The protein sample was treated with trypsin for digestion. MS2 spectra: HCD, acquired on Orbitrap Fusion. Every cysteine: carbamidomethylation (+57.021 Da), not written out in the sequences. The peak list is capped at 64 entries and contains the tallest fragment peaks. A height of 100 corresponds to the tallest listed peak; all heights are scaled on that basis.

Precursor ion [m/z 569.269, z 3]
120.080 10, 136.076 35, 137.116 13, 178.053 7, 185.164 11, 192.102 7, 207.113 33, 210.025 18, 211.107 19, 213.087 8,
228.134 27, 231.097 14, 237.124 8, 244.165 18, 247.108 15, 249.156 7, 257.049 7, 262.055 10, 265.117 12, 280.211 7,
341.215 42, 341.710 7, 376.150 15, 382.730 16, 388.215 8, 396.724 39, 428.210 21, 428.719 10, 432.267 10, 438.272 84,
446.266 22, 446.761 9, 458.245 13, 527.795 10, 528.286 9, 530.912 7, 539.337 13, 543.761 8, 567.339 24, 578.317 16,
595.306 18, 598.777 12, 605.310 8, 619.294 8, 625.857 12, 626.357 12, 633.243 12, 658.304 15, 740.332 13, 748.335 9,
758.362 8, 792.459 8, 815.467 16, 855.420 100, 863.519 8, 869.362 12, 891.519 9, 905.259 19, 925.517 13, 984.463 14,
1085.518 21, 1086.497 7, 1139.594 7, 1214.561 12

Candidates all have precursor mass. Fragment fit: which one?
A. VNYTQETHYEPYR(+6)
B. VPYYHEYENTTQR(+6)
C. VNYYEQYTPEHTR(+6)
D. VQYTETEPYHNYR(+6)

Answer: D (VQYTETEPYHNYR(+6)). Ion types: b and y; matched: 0 for A, 0 for B, 0 for C and 10 for D.

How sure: confident, 99%
Identified fragments: y3 (458.245), y4 (595.306), y5 (758.362), y6 (855.420), y6++ (428.210), y7 (984.463), y8 (1085.518), y9 (1214.561), y10++ (658.304), b2 (228.134), y9-H2O++ (598.777), b2-NH3 (211.107), immonium Y (136.076)